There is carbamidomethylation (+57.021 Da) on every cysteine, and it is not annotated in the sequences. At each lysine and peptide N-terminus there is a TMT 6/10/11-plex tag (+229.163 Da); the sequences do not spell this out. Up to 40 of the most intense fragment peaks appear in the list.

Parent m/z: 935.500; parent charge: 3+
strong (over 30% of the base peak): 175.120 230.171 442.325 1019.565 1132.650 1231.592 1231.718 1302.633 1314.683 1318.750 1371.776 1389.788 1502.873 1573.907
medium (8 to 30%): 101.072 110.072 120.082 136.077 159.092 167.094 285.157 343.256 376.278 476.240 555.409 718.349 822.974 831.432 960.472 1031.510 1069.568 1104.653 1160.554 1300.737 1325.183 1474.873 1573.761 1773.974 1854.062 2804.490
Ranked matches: {"MN[Deamidated]KGELVSAIAAEAELSNAAAER": "almost certain, 99%"}
Formula: C113[13C]8H204N30[15N]2O41S
Monoisotopic mass: 2803.4792 Da
Share of listed intensity explained: 75%
Bond coverage: 14 of 22
Protein's organism: Cupriavidus necator
Measured neutral mass: 2803.478 Da
Fragment annotation: 175.120 y1, 230.171 intact tag, 476.240 b2, 718.349 y7, 822.974 b12++, 831.432 y8, 960.472 y9, 1019.565 b5, 1031.510 y10, 1104.653 a6, 1132.650 b6, 1160.554 y11, 1231.592 y12, 1231.718 b7, 1300.737 b8-H2O, 1302.633 y13, 1318.750 b8, 1371.776 b9-H2O, 1389.788 b9, 1474.873 a10, 1502.873 b10, 1573.907 b11, 1773.974 b13, 2804.490 parent

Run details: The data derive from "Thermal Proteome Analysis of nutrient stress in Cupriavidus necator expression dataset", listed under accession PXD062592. The sample material stems from Cupriavidus necator H16. Recorded for this sample: strain: H16; material: cells. Digestion protease: trypsin. The measurements were made on Q Exactive. Multiply charged fragments may be listed at their singly charged m/z, since the data were charge-deconvoluted.